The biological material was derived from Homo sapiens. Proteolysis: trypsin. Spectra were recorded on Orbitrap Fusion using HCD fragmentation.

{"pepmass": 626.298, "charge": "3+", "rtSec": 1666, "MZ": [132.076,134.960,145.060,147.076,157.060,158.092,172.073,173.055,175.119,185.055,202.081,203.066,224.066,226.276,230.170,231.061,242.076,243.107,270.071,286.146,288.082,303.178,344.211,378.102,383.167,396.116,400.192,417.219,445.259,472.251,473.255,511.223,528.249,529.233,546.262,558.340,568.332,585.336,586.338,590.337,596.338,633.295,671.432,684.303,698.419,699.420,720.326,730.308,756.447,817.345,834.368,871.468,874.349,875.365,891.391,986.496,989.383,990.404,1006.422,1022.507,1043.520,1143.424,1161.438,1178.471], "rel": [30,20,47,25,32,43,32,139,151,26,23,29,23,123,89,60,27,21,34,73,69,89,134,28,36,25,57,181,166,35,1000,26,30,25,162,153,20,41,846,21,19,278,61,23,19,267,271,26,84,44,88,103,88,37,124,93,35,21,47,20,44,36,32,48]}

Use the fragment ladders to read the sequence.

Precursor at m/z 626.298 and 3+, hence neutral mass 1875.872 Da.

y series from the C-terminal end, starting value H2O + H+ (19.018):
y1 175.119: +156.101 = R
y2 303.178: +128.059 = Q
y3 417.219: +114.041 = N
y4 546.262: +129.043 = E
y5 633.295: +87.033 = S
y6 720.326: +87.031 = S
y7 834.368: +114.042 = N
y8 891.391: +57.023 = G
y9 1006.422: +115.031 = D
y11 1178.471: +172.049 = maybe D + G; order not shown
MH+ - last y ion: 698.41 = a stretch of undetermined residues

b series, read from the N-terminus, starting from a proton (1.007):
b1 344.211: +343.204 = N with the terminal +229.16
b2 473.255: +129.044 = E
b3 586.338: +113.083 = L/I
b4 699.420: +113.082 = L/I
b5 756.447: +57.027 = G
b6 871.468: +115.021 = D
b7 986.496: +115.028 = D
b8 1043.520: +57.024 = G

The peptide in the match is [+229.1629]-NELLGDDGNSSENQR, at 1875.876 Da by calculation. Note that the steps do not separate L from I.

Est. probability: 99%
Ions assigned: 473.255 (b2); 586.338 (b3); 633.295 (y5); 720.326 (y6); 699.420 (b4); 417.219 (y3); 445.259 (a2); 546.262 (y4); 558.340 (a3); 175.119 (y1); 173.055 (int(GD)); 344.211 (b1); 891.391 (y8); 871.468 (b6); 986.496 (b7); 303.178 (y2); 230.170 (whole tag); 834.368 (y7); 756.447 (b5); 286.146 (y2-NH3); 288.082 (int(GDD)); 671.432 (a4); 231.061 (int(DD)); 400.192 (y3-NH3); 1178.471 (y11); 1006.422 (y9); 145.060 (int(GD-CO)); 817.345 (y7-NH3); 1043.520 (b8); 158.092 (y1-NH3); 989.383 (y9-NH3); 172.073 (int(GN)); 1161.438 (y11-NH3); 528.249 (y4-H2O); 203.066 (int(DD-CO)); 529.233 (y4-NH3); 202.081 (int(NS)); 243.107 (int(NQ)); 568.332 (b3-H2O)